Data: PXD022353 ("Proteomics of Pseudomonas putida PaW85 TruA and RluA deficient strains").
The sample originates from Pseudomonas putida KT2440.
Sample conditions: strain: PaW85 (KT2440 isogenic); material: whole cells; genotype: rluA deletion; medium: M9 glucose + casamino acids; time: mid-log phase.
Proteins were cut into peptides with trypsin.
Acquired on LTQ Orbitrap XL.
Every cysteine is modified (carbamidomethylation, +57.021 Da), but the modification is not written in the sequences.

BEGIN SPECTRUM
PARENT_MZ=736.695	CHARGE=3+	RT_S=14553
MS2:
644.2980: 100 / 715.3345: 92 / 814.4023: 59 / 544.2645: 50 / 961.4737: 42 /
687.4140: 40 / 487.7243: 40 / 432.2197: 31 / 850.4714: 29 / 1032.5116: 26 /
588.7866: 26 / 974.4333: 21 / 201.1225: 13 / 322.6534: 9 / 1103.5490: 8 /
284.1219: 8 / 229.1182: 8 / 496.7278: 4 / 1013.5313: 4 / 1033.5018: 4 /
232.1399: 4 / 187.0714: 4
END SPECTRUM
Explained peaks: 644.2980 = y6, 715.3345 = y7, 814.4023 = y8, 961.4737 = y9, 432.2197 = y4, 1032.5116 = y10, 974.4333 = b9-H2O, 322.6534 = y6++, 1103.5490 = y11, 284.1219 = int APD, 232.1399 = y2, 187.0714 = int DA
Peptide matches:
1. QFNEAGMLTLAAFVAPDAEGR (0.90)
Theoretical neutral mass: 2207.0681 Da | Share of listed intensity explained: 65% | From protein: Sulfate adenylyltransferase subunit 1 (cysNC, Q88NA8) | Location: 532-552 | Protein's organism: Pseudomonas putida | Measured neutral mass: 2207.063 Da